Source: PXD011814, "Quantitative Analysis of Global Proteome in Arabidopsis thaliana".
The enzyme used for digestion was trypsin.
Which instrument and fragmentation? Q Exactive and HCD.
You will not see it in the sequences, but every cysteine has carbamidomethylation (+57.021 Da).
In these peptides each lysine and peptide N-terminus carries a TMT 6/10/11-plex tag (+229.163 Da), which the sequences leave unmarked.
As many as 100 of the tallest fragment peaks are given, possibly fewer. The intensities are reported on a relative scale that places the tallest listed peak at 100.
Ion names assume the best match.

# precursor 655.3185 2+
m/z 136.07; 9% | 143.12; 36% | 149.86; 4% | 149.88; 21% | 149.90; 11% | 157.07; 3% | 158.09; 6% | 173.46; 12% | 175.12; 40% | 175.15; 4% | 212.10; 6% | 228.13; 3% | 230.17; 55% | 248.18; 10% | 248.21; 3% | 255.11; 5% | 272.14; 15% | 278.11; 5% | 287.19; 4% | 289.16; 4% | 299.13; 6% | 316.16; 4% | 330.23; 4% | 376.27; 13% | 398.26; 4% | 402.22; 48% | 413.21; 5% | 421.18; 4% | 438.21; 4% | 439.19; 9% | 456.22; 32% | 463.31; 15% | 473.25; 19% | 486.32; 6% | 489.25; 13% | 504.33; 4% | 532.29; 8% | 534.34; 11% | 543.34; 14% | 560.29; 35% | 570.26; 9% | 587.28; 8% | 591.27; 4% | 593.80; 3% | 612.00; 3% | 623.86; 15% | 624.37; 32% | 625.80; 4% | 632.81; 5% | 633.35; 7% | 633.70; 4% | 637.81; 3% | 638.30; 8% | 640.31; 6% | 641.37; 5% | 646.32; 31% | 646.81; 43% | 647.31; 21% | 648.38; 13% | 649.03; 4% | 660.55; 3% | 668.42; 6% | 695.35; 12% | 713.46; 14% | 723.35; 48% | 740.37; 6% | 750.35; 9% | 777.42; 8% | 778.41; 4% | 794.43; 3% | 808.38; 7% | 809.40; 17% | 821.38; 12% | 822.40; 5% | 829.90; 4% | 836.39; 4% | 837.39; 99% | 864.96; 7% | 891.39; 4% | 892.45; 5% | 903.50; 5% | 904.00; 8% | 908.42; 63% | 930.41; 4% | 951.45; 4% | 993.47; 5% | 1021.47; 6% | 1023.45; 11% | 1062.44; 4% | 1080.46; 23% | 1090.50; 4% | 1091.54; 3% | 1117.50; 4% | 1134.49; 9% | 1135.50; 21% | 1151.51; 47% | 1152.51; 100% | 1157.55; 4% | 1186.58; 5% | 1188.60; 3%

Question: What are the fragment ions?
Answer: [(837.39, "b6"), (908.42, "y8"), (230.17, "cleaved tag"), (723.35, "b5"), (402.22, "b2"), (646.81, "precursor-NH3^2"), (175.12, "y1"), (560.29, "b4"), (456.22, "y4-NH3"), (646.32, "precursor-H2O^2"), (473.25, "y4"), (809.40, "a6"), (272.14, "y2-NH3"), (489.25, "b3"), (695.35, "a5"), (821.38, "y7"), (1023.45, "y9"), (570.26, "y5-NH3"), (136.07, "immonium Y"), (750.35, "y6"), (587.28, "y5"), (532.29, "a4"), (1021.47, "b8"), (212.10, "int NP"), (299.13, "int NPS"), (158.09, "y1-NH3"), (278.11, "int YN"), (287.19, "b1"), (1117.50, "b9-H2O"), (289.16, "y2"), (891.39, "y8-NH3")]

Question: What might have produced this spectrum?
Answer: GDSAYNPSNR (very strong)

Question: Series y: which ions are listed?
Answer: y1, y2, y4, y5, y6, y7, y8 and y9.

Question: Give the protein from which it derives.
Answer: HnRNP-like protein (At4g26650, Q9SU99), residues 303 to 312; the same sequence is also encoded elsewhere (other genes: 2).

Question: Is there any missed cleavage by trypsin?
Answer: The peptide contains none.